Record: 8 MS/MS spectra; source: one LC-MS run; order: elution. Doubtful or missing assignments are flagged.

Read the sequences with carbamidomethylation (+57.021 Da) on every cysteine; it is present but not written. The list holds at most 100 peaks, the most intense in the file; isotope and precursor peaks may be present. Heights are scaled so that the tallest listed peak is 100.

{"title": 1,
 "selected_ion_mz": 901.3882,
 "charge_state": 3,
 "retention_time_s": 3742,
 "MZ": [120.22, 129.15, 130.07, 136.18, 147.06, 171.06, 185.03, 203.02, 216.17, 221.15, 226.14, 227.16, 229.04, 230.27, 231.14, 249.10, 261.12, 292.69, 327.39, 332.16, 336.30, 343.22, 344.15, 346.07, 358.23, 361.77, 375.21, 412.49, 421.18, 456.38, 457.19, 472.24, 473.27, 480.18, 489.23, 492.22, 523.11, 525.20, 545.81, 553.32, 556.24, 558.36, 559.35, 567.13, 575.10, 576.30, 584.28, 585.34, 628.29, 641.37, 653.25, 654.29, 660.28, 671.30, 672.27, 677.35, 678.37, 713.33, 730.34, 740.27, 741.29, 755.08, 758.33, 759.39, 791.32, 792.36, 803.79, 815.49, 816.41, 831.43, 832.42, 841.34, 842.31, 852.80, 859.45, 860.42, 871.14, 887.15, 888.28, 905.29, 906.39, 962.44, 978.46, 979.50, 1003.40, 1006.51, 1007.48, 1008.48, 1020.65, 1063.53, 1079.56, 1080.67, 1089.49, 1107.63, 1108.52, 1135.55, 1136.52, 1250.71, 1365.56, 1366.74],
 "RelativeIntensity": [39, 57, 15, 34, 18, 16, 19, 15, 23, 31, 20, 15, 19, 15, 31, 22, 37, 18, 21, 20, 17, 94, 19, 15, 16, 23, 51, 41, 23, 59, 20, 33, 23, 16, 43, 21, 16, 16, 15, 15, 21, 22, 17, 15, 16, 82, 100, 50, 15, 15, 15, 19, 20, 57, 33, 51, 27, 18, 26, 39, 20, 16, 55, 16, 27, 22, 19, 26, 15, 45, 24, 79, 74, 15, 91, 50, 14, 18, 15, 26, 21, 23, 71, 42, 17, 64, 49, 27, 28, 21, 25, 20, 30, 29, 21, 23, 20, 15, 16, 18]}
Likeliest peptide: RADIQSSTFTNDDDDDNNTSNNNK isolated at M+1
Certainty: 99%
Formula: C104H161N35O50
Share of listed intensity explained: 51%
Protein: Phosphate system positive regulatory protein PHO81 (PHO81, P17442)
Protein's organism: Saccharomyces cerevisiae
Residues the ladder does not order: R1-D3, N11-D12
Labelled peaks: 120.22 imm. F; 129.15 a1 or y1-H2O; 147.06 y1; 261.12 y2; 292.69 b5²⁺; 336.30 b6²⁺; 343.22 b3; 358.23 y3-NH3; 375.21 y3; 456.38 b4; 457.19 b4 13C; 472.24 y4-NH3; 489.23 y4; 576.30 y5; 584.28 b5; 585.34 b5 13C; 654.29 b6-NH3; 671.30 b6; 677.35 y6; 678.37 y6 13C; 758.33 b7; 759.39 b7 13C; 791.32 y7; 841.34 b15²⁺; 859.45 b8; 860.42 b8 13C; 905.29 y8; 1003.40 y9-NH3; 1006.51 b9; 1007.48 b9 13C; 1063.53 b19²⁺; 1079.56 a10; 1107.63 b10; 1108.52 b10 13C; 1135.55 y10; 1136.52 y10 13C; 1365.56 y12

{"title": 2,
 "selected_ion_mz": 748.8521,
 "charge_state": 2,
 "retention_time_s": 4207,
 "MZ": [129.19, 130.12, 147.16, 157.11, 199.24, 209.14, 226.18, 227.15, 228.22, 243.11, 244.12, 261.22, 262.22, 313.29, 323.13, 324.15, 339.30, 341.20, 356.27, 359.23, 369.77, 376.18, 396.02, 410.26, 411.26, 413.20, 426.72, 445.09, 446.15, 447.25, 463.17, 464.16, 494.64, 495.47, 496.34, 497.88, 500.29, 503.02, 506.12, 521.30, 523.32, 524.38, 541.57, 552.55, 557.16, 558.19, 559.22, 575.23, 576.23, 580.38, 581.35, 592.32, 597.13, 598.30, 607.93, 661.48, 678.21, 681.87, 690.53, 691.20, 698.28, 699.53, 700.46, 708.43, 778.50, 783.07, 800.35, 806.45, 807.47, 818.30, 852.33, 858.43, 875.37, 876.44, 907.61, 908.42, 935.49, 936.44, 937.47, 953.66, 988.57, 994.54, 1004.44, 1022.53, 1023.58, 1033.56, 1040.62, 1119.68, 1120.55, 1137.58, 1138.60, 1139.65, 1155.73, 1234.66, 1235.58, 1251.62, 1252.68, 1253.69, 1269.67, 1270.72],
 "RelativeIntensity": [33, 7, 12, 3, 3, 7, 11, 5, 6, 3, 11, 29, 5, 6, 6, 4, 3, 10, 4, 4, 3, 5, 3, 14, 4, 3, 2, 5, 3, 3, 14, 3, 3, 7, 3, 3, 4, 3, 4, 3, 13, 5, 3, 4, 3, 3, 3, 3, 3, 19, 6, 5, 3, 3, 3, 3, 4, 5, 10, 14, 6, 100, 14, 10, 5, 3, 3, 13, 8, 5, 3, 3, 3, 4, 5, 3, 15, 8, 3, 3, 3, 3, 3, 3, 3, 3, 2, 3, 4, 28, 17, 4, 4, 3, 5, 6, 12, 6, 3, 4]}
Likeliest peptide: RALS[Phospho]LGPEESDNK isolated at M+1
Certainty: 99%
Formula: C58H99N18O26P
Share of listed intensity explained: 62%
Protein: Uncharacterized protein JIP4 (JIP4, Q03361)
Protein's organism: Saccharomyces cerevisiae
Residues the ladder does not order: R1-A2, P7-E8
Labelled peaks: 129.19 a1; 147.16 y1; 228.22 b2; 243.11 y2-H2O; 244.12 y2-NH3; 261.22 y2; 313.29 a3; 323.13 b3-H2O; 341.20 b3; 359.23 y3-NH3; 376.18 y3; 410.26 b4-H3PO4; 411.26 b4-H3PO4 13C; 463.17 y4; 464.16 y4 13C; 523.32 b5-H3PO4; 524.38 b5-H3PO4 13C; 575.23 y5-NH3; 580.38 b6-H3PO4; 581.35 b6-H3PO4 13C; 592.32 y5; 678.21 b6; 699.53 precursor-H3PO4²⁺; 800.35 y7-H2O; 806.45 b8-H3PO4; 807.47 b8-H3PO4 13C; 818.30 y7; 858.43 y8-NH3; 875.37 y8; 935.49 b9-H3PO4; 936.44 b9-H3PO4 13C; 988.57 y9; 1022.53 b10-H3PO4; 1033.56 b9; 1120.55 b10; 1137.58 b11-H3PO4; 1138.60 b11-H3PO4 13C; 1235.58 b11; 1251.62 b12-H3PO4

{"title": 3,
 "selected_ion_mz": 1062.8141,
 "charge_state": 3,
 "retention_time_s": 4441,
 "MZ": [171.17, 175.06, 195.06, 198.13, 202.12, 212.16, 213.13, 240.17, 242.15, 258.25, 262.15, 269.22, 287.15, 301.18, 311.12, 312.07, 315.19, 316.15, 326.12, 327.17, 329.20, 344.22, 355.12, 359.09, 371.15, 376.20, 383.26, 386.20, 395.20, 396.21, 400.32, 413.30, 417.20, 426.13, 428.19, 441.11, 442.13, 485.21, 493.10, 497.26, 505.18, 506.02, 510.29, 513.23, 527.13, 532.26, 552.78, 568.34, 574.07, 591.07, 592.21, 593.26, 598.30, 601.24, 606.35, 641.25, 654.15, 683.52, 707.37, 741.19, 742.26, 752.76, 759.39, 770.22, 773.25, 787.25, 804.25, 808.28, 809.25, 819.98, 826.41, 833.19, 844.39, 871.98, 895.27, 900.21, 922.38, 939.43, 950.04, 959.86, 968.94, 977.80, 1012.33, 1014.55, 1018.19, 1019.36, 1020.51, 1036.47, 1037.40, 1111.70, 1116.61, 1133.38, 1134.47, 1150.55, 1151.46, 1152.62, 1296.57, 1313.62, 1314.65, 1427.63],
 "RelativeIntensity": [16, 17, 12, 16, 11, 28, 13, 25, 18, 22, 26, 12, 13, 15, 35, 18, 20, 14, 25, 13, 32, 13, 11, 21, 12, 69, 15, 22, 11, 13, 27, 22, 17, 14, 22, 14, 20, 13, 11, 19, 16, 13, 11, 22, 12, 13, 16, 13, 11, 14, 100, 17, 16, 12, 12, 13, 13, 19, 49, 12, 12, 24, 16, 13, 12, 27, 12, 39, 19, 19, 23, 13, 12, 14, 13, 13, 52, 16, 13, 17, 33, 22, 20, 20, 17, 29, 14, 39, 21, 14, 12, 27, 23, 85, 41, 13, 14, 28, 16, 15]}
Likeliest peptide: LGSAVASNSGISSTPNNSNNYNNNTDSENSR isolated at M+1
Certainty: 98%
Formula: C124H197N43O56
Share of listed intensity explained: 44%
Protein: Serine/threonine-protein kinase KIC1 (KIC1, P38692)
Protein's organism: Saccharomyces cerevisiae
Residues the ladder does not order: L1-G2, A6-G10, I11-T14, P15-N16, N17-N19
Labelled peaks: 171.17 b2; 175.06 y1; 240.17 b3-H2O; 258.25 b3; 262.15 y2; 311.12 b4-H2O; 329.20 b4; 376.20 y3; 428.19 b5; 505.18 y4; 568.34 b7-H2O; 592.21 y5; 593.26 y5 13C; 707.37 y6; 808.28 y7; 809.25 y7 13C; 826.41 b10-H2O; 844.39 b10; 871.98 y15²⁺; 922.38 y8; 939.43 b11-H2O; 977.80 y17²⁺; 1036.47 y9; 1037.40 y9 13C; 1150.55 y10; 1151.46 y10 13C; 1313.62 y11; 1314.65 y11 13C; 1427.63 y12

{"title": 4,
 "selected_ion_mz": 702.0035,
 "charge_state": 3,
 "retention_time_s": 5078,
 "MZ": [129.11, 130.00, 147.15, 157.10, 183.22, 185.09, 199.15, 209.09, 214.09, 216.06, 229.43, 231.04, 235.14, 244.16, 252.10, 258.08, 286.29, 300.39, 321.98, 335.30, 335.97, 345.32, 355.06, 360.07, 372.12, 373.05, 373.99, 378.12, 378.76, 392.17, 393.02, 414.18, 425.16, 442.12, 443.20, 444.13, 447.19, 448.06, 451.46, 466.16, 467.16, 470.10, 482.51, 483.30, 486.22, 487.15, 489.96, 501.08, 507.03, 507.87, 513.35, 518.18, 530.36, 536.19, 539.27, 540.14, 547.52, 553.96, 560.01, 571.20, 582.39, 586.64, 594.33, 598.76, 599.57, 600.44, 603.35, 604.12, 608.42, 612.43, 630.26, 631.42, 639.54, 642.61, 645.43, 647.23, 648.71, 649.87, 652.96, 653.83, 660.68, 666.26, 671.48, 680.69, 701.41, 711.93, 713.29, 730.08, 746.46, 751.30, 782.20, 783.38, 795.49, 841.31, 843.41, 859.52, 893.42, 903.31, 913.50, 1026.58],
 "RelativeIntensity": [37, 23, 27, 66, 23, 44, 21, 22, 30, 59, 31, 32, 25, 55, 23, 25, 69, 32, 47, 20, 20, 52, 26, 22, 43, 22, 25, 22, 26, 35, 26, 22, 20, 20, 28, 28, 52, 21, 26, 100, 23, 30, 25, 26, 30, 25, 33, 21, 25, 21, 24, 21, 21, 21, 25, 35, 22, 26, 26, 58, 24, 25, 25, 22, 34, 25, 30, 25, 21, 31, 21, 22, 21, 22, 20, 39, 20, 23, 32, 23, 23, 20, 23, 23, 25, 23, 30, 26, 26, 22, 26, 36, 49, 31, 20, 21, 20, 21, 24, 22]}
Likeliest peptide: LAPHHNIFM[Oxidation]ANLESS[Phospho]PTK isolated at M+1
Certainty: 65%
Other candidates: LAPHHNIFM[Oxidation]ANLES[Phospho]SPTK isolated at M+1, 10%
The peaks do not settle the modification site.
Labelled peaks for the first candidate: 129.11 y1-H2O; 147.15 y1; 157.10 a2; 185.09 b2; 345.32 y3; 392.17 b7²⁺; 414.18 y4-H3PO4; 539.27 b9²⁺; 630.26 y6-H3PO4; 652.96 b17³⁺; 660.68 y11²⁺; 783.38 b7; 841.31 y7

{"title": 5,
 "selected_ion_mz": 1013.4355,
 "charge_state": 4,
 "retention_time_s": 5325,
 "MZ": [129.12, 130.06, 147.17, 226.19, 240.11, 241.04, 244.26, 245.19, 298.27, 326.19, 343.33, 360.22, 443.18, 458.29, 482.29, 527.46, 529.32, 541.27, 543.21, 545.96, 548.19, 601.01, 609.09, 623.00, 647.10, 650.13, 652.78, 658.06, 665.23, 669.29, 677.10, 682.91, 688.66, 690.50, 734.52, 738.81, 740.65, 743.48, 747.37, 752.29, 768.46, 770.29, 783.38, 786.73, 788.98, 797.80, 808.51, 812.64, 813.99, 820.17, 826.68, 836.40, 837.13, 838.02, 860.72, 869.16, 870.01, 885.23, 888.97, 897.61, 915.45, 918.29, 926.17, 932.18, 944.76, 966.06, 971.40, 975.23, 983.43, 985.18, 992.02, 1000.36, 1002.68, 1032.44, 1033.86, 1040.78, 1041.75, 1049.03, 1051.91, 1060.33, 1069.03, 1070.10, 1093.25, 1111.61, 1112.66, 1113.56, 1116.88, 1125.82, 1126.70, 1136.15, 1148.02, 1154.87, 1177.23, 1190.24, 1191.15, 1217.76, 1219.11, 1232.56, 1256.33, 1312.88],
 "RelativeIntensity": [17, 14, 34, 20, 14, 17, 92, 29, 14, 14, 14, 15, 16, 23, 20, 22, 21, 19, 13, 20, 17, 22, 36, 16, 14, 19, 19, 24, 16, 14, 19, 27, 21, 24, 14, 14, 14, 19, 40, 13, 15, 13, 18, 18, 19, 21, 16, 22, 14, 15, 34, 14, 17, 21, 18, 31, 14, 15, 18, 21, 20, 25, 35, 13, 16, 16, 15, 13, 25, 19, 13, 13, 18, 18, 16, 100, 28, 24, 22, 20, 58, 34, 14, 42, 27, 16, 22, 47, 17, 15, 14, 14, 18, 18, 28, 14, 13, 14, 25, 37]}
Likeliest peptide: RNPELTRGEYYNQDNNDGLEEDES[Phospho]ESEQEADVPK isolated at M+1
Certainty: 75%
Other candidates: RNPELTRGEYYNQDNNDGLEEDESES[Phospho]EQEADVPK isolated at M+1, 20%
The peaks do not settle the modification site.
Protein: FK506-binding protein 4 (FPR4, Q06205)
Protein's organism: Saccharomyces cerevisiae
Labelled peaks for the first candidate: 129.12 a1 or y1-H2O; 147.17 y1; 226.19 y2-H2O; 244.26 y2; 343.33 y3; 458.29 y4; 527.46 b9²⁺; 529.32 y5; 609.09 b10²⁺; 690.50 b11²⁺; 747.37 b12²⁺; 768.46 y7-H2O; 869.16 b14²⁺; 915.45 y8; 926.17 b15²⁺; 1002.68 y9; 1040.78 b17²⁺; 1069.03 b18²⁺; 1125.82 b19²⁺; 1190.24 b20²⁺

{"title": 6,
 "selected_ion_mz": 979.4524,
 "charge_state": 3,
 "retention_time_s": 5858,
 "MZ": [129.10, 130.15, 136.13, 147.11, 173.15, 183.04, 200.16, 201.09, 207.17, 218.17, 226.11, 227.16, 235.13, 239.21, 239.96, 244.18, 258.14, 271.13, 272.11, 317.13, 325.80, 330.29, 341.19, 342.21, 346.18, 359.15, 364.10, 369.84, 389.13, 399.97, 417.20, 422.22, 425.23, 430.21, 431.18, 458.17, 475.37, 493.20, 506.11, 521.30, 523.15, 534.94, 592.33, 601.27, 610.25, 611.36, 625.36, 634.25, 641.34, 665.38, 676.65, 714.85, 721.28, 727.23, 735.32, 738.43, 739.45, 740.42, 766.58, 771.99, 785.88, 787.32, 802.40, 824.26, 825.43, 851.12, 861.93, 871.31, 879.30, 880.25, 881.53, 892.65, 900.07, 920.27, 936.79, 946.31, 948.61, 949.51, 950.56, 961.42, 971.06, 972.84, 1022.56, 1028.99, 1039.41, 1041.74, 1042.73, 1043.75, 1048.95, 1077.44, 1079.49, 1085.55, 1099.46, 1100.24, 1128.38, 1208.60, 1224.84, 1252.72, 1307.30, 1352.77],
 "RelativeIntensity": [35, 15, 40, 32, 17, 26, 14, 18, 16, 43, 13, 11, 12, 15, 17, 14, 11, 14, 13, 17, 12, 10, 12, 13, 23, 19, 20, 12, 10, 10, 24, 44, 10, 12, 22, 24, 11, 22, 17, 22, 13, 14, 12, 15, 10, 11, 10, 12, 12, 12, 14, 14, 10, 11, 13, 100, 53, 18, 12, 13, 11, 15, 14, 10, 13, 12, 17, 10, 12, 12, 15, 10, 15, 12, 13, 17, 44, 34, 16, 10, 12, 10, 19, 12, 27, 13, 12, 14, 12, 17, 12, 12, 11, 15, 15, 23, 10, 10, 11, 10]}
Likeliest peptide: EAYAAQKFEGS[Phospho]DDDENHPLPPLNVAK isolated at M+1
Certainty: 98%
Formula: C125H188N33O47P
Share of listed intensity explained: 32%
Protein: Serine/threonine protein kinase KIN1 (KIN1, P13185)
Protein's organism: Saccharomyces cerevisiae
Residues the ladder does not order: E1-A2, A4-Q6, K7-N16, P18-L19, P21-L22
Labelled peaks: 129.10 y1-H2O; 136.13 imm. Y; 147.11 y1; 183.04 b2-H2O; 200.16 y2-H2O; 201.09 b2; 218.17 y2; 317.13 y3; 364.10 b3; 369.84 y7²⁺; 417.20 b4-H2O; 431.18 y4; 634.25 b6; 641.34 y6; 738.43 y7; 739.45 y7 13C; 948.61 y9; 1085.55 y10; 1099.46 b19²⁺ or b20-H3PO4²⁺

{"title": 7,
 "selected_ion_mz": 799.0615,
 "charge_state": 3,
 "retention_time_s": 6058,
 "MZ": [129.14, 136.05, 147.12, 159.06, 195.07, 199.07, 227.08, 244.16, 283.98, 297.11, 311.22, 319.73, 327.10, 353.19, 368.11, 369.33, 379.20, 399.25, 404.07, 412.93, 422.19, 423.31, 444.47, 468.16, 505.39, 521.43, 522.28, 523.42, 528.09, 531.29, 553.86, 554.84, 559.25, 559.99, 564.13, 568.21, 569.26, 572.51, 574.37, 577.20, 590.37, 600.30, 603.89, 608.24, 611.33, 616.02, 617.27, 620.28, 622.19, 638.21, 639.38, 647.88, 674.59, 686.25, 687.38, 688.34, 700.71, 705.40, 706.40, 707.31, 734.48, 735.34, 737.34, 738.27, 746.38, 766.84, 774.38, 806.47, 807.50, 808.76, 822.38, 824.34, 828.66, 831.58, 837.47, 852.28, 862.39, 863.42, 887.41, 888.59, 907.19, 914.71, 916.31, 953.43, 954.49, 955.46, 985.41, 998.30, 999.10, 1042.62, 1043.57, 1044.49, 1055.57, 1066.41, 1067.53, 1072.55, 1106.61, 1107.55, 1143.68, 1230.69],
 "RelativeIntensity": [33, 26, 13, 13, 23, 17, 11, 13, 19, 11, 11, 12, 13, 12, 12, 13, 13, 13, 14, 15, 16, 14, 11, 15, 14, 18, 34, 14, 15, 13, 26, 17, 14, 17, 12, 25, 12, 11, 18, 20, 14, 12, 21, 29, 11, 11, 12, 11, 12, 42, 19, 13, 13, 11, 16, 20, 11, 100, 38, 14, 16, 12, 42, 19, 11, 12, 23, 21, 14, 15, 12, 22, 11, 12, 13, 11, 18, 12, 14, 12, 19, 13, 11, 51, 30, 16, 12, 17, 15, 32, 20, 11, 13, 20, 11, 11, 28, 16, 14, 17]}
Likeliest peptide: HGINTDVSELSAANLS[Phospho]PPLNHK isolated at M+1
Certainty: 99%
Formula: C99H161N30O37P
Share of listed intensity explained: 37%
Protein: Serine/threonine-protein kinase RIM15 (RIM15, P43565)
Protein's organism: Saccharomyces cerevisiae
Residues the ladder does not order: H1-G2, I3-N4, T5-D6, A12-N14, L15-S16, P18-H21
Labelled peaks: 129.14 y1-H2O; 147.12 y1; 195.07 b2; 319.73 b6²⁺; 369.33 b7²⁺; 422.19 b4; 577.20 b11²⁺; 608.24 y5; 638.21 b6; 639.38 b6 13C; 687.38 y6-H2O; 688.34 y6-NH3; 705.40 y6; 706.40 y6 13C; 737.34 b7; 738.27 b7 13C; 774.38 y7-H3PO4; 824.34 b8; 887.41 y8-H3PO4 or y17-H3PO4²⁺; 953.43 b9; 954.49 b9 13C; 985.41 y8; 1066.41 b10; 1067.53 b10 13C; 1072.55 y10-H3PO4

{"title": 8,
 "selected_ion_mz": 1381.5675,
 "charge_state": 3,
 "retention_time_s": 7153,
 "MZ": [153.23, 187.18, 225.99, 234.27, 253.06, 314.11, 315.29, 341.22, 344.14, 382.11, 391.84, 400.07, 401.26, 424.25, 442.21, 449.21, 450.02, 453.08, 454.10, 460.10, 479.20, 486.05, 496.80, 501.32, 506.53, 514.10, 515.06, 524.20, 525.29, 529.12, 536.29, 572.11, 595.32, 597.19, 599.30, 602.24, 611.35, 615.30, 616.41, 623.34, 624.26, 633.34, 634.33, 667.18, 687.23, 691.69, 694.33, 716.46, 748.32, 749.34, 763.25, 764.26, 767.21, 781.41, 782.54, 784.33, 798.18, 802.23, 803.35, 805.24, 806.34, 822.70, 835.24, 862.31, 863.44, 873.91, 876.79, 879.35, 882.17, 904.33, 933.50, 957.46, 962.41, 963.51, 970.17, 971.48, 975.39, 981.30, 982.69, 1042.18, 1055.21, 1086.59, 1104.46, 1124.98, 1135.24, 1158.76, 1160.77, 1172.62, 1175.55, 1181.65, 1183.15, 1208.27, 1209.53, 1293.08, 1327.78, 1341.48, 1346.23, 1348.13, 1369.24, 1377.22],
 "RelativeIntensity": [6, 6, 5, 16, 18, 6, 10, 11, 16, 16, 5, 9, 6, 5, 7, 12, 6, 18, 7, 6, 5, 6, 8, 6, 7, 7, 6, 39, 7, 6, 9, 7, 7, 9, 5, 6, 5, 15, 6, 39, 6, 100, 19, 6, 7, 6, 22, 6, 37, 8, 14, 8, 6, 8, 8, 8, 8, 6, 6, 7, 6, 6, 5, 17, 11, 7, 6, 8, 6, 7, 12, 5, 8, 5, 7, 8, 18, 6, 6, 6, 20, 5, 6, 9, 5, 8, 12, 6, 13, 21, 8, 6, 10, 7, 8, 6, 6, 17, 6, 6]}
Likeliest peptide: DHEAAVASVTAADNDDPMDIDDTDADT[Phospho]DAENLDPSSQSK isolated at M+1
Certainty: 45%
Other candidates: DHEAAVASVT[Phospho]AADNDDPMDIDDTDADTDAENLDPSSQSK isolated at M+1, 35%; DHEAAVASVTAADNDDPMDIDDT[Phospho]DADTDAENLDPSSQSK isolated at M+1, 15%
The peaks do not settle the modification site.
Protein: Protein phosphatase 2C homolog 2 (PTC2, P39966)
Protein's organism: Saccharomyces cerevisiae
Labelled peaks for the first candidate: 234.27 y2; 253.06 b2; 344.14 y3-H2O; 382.11 b3; 449.21 y4; 453.08 b4; 454.10 b4 13C; 524.20 b5; 525.29 b5 13C; 536.29 y5; 615.30 y6-H2O; 616.41 y6-H2O 13C; 623.34 b6; 624.26 b6 13C; 633.34 y6; 634.33 y6 13C; 694.33 b7; 748.32 y7; 749.34 y7 13C; 763.25 b8-H2O; 764.26 b8-H2O 13C; 781.41 b8; 862.31 b9-H2O; 863.44 b9-H2O 13C; 957.46 y9-H2O; 975.39 y9; 1104.46 y10; 1175.55 y11; 1183.15 y22-H3PO4²⁺

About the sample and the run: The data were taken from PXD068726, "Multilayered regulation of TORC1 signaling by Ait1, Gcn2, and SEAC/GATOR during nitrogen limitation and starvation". The sample under study is from Saccharomyces cerevisiae. The study examines how the TORC1 regulators Ait1, Gcn2 and SEAC/GATOR tune TORC1 signalling in budding yeast as cells shift from glutamine to proline medium and then to complete nitrogen starvation. Phosphoproteomics, with total protein measured from the enrichment flow-through, is compared across mutant strains and nitrogen conditions. The proteins were cleaved with trypsin. The mass spectrometer was Orbitrap Fusion Lumos. MS2 resolution: low (0.5 m/z tolerance).